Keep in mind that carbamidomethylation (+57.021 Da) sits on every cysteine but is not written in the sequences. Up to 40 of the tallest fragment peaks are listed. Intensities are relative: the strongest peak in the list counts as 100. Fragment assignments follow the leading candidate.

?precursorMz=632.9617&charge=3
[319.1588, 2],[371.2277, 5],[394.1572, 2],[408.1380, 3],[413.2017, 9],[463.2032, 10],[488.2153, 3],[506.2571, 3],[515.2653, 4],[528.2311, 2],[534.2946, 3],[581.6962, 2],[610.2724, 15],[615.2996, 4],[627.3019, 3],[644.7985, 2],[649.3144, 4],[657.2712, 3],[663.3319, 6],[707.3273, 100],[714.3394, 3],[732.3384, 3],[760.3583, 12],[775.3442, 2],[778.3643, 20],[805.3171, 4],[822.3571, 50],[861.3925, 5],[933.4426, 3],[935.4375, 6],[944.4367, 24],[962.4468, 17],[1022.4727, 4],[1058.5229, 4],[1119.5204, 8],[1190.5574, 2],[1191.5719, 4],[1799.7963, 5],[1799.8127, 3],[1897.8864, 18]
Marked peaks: 371.2277: b3, 408.1380: internal YED, 413.2017: internal DPSI, 463.2032: y3, 488.2153: internal DPFQ, 534.2946: b4, 610.2724: y4, 663.3319: b5, 707.3273: y5, 760.3583: b6-H2O, 778.3643: b6, 805.3171: y6-NH3, 822.3571: y6, 935.4375: y7, 944.4367: b8-H2O, 962.4468: b8, 1022.4727: y8, 1058.5229: b9-NH3, 1119.5204: y9, 1190.5574: b10
Plausible peptides: {"EKLYEDPSIDPFQCR": 0.99}
Molecular formula: C83H125N21O28S
Explained intensity: 80%
Cleavages seen: 10 of 14
Source protein: Alpha-1-antitrypsin 1-6 (Serpina1f, Q9DCQ7)
Position in protein: 28-42

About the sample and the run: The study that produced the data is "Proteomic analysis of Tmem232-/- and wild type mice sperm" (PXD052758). Organism(s): Mus musculus. Sample conditions: material: sperm from caudal epididymis; time: 8 weeks old; multiplexed genotypes: Tmem232 knockout and wild type. The sample was digested using trypsin. Measurements were performed with timsTOF Pro as the instrument. The peak lists were processed by MaxQuant, which moves fragments of known charge to their 1+ m/z.